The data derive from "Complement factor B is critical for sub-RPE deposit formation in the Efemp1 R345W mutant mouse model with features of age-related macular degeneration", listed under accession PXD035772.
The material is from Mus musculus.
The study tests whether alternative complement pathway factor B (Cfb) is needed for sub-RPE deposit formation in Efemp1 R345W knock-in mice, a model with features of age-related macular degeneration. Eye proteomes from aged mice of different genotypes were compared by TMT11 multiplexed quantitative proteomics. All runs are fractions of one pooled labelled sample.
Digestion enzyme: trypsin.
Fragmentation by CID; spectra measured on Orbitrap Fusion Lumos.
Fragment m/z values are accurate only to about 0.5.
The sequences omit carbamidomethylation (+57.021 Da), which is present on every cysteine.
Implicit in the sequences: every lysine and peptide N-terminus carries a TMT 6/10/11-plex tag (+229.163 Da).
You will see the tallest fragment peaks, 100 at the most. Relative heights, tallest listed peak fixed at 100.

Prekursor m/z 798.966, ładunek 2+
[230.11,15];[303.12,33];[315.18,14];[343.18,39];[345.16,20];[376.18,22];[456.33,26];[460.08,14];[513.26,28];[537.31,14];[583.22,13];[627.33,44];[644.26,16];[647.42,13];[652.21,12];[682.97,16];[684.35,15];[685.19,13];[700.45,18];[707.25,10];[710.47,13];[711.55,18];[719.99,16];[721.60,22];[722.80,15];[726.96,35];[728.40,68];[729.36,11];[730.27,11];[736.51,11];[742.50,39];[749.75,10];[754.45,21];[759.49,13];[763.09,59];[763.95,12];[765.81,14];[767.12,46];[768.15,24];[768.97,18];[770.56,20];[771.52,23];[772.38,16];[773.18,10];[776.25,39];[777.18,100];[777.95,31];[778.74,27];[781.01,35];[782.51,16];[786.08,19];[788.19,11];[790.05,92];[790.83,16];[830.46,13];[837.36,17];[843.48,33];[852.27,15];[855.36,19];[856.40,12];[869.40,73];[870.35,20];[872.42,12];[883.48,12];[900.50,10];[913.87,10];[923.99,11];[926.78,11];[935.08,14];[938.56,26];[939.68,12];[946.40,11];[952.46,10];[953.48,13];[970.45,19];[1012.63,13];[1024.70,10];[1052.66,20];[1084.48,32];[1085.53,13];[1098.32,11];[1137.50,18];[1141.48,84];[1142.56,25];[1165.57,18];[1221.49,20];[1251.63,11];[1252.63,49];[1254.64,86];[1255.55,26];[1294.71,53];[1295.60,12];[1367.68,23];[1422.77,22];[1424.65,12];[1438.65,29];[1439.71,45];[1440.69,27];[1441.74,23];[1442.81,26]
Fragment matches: 303.12 is y_2, 772.38 is y_6, 869.40 is y_7, 970.45 is y_8, 1084.48 is y_9, 1141.48 is y_10, 1254.64 is y_11, 343.18 is b_1, 456.33 is b_2, 513.26 is b_3, 627.33 is b_4, 728.40 is b_5, 938.56 is b_7, 1052.66 is b_8, 1165.57 is b_9, 1294.71 is b_10, 1422.77 is b_11, 952.46 is y_8-H2O, 953.48 is y_8-NH3, 315.18 is a_1, 700.45 is a_5, 790.05 is precursor-H2O++, 729.36 is b_5 13C, 773.18 is y_6 13C, 870.35 is y_7 13C, 939.68 is b_7 13C, 1085.53 is y_9 13C, 1142.56 is y_10 13C, 1255.55 is y_11 13C, 1295.60 is b_10 13C
Candidate: LLGNTPLNLEQR
Reliability: very high
Modifications: only the fixed ones
Molecular formula: C67[13C]4H122N19[15N]O21
Monoisotopic mass: 1595.9198 Da
Matched intensity: 40%
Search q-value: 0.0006
Source protein: Adhesion G protein-coupled receptor E5 (Adgre5, Q9Z0M6)
Protein positions: 411-422
Species: Mus musculus
Neutral mass: 1595.917 Da